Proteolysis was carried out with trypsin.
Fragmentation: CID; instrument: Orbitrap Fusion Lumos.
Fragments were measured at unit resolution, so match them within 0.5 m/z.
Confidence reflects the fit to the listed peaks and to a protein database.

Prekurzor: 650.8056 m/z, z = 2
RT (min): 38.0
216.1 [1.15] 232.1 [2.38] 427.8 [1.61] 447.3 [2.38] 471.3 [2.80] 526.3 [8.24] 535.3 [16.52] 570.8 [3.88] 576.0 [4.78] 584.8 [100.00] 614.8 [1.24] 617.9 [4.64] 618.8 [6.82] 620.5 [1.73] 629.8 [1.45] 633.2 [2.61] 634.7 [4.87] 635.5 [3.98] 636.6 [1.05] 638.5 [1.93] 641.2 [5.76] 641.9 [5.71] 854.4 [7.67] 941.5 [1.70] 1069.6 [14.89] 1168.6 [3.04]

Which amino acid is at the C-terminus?
Residue: asparagine (N).

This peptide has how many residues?
It has 9 residues.

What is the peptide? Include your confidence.
[TMT6plex]-FTC[Carbamidomethyl]SESQVN 99%

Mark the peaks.
232.1: y2; 447.3: y4; 854.4: b5; 941.5: b6; 1069.6: b7; 1168.6: b8

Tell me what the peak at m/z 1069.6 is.
The ion b7 accounts for m/z 1069.6: the first 7 residues (FTCSESQ), charge 1+.

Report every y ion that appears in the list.
y2 and y4.

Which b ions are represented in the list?
b5, b6, b7 and b8.